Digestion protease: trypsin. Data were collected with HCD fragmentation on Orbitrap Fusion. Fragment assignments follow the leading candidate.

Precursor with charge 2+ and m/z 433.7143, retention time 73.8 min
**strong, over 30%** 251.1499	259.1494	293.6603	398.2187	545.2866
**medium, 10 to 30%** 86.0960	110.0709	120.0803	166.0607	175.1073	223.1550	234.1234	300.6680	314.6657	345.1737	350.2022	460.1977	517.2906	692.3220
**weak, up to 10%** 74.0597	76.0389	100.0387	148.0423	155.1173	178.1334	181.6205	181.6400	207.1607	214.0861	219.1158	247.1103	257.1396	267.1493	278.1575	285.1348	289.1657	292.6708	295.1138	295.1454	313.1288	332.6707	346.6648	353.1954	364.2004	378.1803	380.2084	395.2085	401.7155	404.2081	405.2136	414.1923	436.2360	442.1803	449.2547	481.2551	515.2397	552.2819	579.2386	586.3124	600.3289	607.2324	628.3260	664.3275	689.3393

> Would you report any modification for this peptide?
Yes, oxidation on M5.

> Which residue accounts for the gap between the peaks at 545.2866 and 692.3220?
It works out to 147.0354, which fits methionine (M) with oxidation (residue mass 147.0354).

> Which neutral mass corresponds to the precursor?
From (m/z − 1.00728) × 2 we get 865.414 Da.

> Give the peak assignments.
76.0389 is y1; 175.1073 is y2; 251.1499 is b2; 398.2187 is b3; 545.2866 is b4; 692.3220 is b5; 346.6648 is b5^2; 405.2136 is y4-CH4SO; 552.2819 is y5-CH4SO; 689.3393 is y6-CH4SO; 380.2084 is b3-H2O; 628.3260 is b5-CH4SO; 223.1550 is a2; 517.2906 is a4; 664.3275 is a5; 401.7155 is precursor-CH4SO^2; 219.1158 is int. M[Oxidation]V-CO; 247.1103 is int. M[Oxidation]V; 257.1396 is int. HF-CO; 267.1493 is int. FF-CO; 285.1348 is int. HF; 295.1454 is int. FF; 442.1803 is int. FFM[Oxidation]; 579.2386 is int. HFFM[Oxidation]; 86.0960 is L/I immonium; 110.0709 is H immonium; 120.0803 is F immonium

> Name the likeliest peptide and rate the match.
LHFFM[Oxidation]VG
Confidence: 95%

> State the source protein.
Tubulin beta-4 chain (TUBB4, P24636), residues 263 to 269 (other genes whose proteins hold it: 15).

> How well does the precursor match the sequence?
Calc. m/z 433.7151, error -1.8 ppm.

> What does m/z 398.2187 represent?
Ion b3 is the peak at m/z 398.2187: the first 3 residues (LHF), charge 1+.